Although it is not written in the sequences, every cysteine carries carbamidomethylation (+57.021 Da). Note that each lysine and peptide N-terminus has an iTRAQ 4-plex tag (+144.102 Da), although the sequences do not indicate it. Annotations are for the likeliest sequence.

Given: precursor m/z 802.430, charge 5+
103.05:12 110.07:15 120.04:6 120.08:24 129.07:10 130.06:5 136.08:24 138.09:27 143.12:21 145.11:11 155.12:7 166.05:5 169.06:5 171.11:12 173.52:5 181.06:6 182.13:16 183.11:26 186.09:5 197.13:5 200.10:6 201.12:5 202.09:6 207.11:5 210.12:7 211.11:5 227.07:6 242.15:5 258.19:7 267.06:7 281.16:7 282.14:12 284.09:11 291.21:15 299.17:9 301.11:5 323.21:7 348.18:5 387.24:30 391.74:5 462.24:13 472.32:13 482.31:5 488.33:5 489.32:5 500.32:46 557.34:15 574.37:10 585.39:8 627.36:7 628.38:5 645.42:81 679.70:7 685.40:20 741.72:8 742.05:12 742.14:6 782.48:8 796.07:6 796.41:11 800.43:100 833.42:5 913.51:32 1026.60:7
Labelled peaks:
800.43 → b6
645.42 → y4
500.32 → b3
913.51 → b7
387.24 → b2
183.11 → internal TV-H2O
120.08 → imm. F
136.08 → imm. Y
143.12 → internal IG-CO
685.40 → b5
557.34 → b4
110.07 → imm. H
472.32 → a3
462.24 → internal VAQY
171.11 → internal IG
742.05 → y17+++ M+1
145.11 → intact tag
796.41 → y18+++ M+1
299.17 → internal IGQ
782.48 → y5
741.72 → y17+++
679.70 → y15+++
323.21 → y4++
258.19 → b1
1026.60 → b8
200.10 → internal AQ
796.07 → y18+++
628.38 → y4-NH3
482.31 → b3-H2O
186.09 → internal GQ
201.12 → internal TV
391.74 → y5++
242.15 → internal IQ
301.11 → internal GQD
Candidate peptides:
1) LEIGQDLIQVAVAQYADTVRPEFYFNTHPTKR 0.90
PTMs: only the fixed ones; Formula: C177[13C]6H283N47[15N]2O52; Residues whose order the peaks leave open: Q9-Q14, A16-D17, T18-T27, P29-R32

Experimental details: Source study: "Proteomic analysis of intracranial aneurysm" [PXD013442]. The sample originates from Homo sapiens. Recorded for this sample: material: brain vessel tissue; groups in itraq mix: control and three intracranial aneurysm subgroups (pooled). Protease for the digest: trypsin. Acquired on LTQ Orbitrap with HCD.